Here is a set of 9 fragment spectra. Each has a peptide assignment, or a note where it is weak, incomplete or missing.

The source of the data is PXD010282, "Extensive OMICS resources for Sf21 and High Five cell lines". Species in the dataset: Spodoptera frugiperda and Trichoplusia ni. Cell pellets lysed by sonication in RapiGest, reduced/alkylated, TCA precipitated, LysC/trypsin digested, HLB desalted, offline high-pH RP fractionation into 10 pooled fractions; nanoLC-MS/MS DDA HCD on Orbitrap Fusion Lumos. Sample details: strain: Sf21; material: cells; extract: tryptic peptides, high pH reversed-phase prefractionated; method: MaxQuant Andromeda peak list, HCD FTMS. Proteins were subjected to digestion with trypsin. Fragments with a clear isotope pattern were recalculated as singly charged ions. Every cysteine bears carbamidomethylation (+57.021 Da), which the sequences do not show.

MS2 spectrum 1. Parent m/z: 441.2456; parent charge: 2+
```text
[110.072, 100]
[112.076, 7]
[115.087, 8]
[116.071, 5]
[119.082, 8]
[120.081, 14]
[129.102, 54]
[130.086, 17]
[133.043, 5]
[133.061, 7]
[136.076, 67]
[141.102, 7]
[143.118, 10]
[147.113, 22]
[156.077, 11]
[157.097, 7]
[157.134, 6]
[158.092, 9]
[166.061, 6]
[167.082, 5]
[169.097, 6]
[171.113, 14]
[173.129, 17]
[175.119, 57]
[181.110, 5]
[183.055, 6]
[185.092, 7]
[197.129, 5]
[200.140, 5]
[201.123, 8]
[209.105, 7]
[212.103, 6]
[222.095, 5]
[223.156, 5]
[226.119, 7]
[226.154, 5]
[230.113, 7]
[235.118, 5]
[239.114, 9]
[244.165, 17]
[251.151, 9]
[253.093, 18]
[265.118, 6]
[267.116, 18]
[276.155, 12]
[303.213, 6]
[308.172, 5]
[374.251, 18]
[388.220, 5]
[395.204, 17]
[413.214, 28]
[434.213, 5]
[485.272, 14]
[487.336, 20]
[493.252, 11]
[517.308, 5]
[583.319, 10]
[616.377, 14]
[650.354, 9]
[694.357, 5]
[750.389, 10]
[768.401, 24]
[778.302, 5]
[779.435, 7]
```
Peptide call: no peptide assigned

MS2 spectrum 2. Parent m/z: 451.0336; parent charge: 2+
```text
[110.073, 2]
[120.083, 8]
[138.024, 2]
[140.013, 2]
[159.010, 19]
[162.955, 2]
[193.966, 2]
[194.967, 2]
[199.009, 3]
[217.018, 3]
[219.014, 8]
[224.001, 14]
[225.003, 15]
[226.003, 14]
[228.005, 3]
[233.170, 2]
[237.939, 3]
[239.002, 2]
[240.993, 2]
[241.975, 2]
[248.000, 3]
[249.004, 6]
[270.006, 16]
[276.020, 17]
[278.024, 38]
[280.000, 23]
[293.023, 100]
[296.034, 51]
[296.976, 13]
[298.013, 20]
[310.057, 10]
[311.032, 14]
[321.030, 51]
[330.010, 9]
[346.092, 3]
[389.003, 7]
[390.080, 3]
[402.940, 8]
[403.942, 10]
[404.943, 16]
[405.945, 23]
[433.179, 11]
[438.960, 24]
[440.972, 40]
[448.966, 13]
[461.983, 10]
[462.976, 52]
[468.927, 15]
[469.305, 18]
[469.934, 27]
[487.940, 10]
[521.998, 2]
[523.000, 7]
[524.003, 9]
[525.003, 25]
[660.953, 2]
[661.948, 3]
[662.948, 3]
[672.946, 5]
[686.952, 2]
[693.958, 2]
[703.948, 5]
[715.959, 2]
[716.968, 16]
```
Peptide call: unknown

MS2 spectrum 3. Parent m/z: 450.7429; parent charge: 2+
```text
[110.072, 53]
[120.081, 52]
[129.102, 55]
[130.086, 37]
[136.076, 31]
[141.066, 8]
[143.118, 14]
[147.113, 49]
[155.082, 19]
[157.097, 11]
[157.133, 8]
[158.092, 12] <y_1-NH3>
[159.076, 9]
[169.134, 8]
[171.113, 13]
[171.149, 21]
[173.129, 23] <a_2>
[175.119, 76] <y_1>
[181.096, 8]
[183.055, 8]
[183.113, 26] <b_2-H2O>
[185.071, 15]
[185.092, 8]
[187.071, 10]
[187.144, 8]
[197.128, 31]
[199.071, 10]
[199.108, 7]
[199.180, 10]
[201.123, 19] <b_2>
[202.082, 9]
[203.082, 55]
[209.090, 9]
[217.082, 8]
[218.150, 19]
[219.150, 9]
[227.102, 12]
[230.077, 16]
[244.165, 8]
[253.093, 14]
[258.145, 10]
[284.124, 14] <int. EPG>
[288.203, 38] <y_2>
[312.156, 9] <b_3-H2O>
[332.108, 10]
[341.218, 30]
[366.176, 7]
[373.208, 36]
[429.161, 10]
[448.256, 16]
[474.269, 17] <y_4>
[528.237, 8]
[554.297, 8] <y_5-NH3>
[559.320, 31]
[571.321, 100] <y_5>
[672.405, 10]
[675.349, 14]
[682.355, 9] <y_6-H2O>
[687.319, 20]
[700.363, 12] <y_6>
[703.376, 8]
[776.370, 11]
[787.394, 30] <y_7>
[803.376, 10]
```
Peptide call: LSEPGEIR
Match probability: 0.98
Other candidates: -
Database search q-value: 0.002

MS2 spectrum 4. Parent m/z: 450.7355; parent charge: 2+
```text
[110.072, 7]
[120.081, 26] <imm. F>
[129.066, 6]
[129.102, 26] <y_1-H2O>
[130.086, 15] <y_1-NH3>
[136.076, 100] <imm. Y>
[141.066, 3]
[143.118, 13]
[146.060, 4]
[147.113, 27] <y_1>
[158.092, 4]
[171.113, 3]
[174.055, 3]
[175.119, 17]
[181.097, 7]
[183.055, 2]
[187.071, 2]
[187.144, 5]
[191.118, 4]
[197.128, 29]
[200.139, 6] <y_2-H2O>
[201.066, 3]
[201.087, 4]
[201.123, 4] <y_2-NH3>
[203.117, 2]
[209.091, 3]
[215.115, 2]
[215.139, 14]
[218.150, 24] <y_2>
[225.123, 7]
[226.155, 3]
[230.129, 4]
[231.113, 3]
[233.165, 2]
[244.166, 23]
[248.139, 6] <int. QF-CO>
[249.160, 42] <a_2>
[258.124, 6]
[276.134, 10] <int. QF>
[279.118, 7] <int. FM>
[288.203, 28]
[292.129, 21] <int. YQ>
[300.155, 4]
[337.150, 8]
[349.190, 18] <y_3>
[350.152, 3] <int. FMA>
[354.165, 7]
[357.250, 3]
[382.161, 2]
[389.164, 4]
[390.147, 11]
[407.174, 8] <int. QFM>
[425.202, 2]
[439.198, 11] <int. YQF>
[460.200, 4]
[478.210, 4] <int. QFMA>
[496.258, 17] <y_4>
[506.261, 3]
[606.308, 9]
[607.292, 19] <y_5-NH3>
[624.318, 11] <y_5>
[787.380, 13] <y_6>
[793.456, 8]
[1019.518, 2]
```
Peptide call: LYQFMAK
Match probability: 0.99
Other candidates: -
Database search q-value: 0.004

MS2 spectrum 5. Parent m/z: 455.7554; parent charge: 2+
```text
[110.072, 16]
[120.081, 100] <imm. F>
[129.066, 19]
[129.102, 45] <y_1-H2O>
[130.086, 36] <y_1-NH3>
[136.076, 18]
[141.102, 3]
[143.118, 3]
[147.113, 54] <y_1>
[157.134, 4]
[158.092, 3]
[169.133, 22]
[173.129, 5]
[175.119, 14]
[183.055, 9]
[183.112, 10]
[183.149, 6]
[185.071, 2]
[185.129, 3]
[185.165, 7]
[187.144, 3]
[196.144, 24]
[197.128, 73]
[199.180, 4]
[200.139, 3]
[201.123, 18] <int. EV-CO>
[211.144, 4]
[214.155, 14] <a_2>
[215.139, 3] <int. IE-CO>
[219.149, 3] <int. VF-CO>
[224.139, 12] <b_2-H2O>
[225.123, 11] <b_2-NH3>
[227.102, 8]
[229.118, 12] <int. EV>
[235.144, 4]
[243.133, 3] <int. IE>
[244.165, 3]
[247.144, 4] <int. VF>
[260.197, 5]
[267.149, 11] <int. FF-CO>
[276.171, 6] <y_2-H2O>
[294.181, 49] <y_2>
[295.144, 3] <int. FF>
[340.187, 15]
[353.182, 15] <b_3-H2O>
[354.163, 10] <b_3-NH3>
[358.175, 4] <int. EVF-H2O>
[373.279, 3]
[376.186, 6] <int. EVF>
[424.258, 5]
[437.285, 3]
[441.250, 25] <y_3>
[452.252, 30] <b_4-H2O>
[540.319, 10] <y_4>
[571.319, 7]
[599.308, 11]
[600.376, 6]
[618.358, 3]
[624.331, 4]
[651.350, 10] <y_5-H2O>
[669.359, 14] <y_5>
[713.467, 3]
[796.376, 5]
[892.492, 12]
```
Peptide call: QIEVFFK
Match probability: 0.95
Other candidates: -
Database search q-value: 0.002

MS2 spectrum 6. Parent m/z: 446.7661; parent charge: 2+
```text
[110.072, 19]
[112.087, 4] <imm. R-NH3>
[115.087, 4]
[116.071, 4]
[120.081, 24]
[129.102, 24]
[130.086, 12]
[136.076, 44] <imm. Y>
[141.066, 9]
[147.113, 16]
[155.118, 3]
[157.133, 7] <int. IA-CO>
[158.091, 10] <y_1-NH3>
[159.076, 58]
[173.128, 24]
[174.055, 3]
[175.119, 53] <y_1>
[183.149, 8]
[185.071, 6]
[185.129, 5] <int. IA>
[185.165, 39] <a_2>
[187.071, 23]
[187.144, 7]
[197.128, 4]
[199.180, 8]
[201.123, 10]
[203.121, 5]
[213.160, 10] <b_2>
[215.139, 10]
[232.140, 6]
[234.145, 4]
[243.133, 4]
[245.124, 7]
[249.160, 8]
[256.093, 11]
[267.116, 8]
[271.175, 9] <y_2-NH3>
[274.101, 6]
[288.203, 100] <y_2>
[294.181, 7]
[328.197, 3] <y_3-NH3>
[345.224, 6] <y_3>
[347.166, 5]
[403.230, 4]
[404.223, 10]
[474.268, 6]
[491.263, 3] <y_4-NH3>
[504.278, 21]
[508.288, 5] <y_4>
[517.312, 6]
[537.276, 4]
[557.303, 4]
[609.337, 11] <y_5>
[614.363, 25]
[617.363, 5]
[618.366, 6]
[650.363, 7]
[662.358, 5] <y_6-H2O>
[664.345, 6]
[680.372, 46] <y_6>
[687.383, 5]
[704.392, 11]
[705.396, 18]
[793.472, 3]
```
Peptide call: VIATYGLR
Match probability: 0.98
Other candidates: -
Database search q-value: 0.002

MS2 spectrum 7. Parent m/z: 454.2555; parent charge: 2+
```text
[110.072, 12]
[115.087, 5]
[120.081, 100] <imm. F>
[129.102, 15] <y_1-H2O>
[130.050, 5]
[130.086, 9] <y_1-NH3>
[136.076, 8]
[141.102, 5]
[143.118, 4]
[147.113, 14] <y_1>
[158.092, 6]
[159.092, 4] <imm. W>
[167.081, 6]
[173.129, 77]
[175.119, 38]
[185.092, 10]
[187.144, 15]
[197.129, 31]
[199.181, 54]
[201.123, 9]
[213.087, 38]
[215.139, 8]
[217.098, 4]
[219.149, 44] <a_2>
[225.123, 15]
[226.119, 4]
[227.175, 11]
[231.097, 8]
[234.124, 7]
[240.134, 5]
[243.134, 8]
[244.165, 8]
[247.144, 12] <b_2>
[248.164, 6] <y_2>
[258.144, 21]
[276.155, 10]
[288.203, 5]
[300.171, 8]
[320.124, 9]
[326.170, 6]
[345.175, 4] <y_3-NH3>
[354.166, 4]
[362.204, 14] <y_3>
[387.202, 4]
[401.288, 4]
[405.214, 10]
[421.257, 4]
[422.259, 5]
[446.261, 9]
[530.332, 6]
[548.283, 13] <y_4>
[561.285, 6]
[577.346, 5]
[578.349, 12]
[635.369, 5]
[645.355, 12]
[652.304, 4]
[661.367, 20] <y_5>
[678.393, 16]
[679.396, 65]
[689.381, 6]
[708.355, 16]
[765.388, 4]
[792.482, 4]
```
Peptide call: FVIWNTK
Match probability: 0.85
Other candidates: anything else 0.15
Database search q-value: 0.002; Protein: Uroporphyrinogen-III synthase (LOC126910906, A0A2H1VCC3)

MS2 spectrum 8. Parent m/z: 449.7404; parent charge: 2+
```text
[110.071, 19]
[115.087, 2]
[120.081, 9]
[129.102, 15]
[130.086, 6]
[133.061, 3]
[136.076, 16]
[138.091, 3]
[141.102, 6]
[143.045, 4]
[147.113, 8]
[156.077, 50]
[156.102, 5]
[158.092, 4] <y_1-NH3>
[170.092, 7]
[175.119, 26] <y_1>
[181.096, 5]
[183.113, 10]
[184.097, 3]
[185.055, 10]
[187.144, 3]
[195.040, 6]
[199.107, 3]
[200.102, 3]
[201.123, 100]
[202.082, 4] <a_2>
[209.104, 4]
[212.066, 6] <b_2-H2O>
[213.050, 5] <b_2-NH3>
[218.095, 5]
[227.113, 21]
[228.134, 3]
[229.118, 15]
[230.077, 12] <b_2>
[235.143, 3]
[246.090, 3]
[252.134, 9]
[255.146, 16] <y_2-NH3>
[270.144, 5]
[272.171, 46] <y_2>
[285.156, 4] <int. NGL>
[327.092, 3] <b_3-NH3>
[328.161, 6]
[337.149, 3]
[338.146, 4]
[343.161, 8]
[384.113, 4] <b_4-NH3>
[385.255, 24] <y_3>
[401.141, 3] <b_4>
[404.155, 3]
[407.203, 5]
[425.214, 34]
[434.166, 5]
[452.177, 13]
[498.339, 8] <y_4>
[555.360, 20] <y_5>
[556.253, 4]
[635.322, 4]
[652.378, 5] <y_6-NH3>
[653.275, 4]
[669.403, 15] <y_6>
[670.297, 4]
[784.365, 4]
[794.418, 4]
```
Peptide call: DNNGLIPR
Match probability: 0.98
Other candidates: -
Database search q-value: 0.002

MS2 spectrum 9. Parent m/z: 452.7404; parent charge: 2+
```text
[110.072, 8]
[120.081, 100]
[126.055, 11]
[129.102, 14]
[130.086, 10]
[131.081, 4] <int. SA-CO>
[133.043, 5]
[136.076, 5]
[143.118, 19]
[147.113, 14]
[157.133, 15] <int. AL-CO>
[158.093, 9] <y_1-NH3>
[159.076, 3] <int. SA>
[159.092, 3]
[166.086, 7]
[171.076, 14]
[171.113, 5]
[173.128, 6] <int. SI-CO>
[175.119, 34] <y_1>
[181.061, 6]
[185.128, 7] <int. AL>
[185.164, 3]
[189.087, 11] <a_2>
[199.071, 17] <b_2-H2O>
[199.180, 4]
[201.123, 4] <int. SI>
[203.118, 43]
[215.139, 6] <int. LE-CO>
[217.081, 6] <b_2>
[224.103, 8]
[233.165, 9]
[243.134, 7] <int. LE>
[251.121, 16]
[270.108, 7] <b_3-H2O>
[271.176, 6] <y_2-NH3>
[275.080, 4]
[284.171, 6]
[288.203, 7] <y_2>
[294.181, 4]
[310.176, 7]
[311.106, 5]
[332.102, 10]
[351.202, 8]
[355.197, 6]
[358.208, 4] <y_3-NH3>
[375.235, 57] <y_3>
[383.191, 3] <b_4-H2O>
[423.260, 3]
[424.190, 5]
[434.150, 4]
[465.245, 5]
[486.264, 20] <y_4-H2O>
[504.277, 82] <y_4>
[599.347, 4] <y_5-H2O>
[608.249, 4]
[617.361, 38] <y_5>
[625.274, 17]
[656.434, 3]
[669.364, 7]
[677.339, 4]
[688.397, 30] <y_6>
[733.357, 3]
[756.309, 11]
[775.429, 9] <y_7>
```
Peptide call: ESALESIR
Match probability: 0.99
Other candidates: -
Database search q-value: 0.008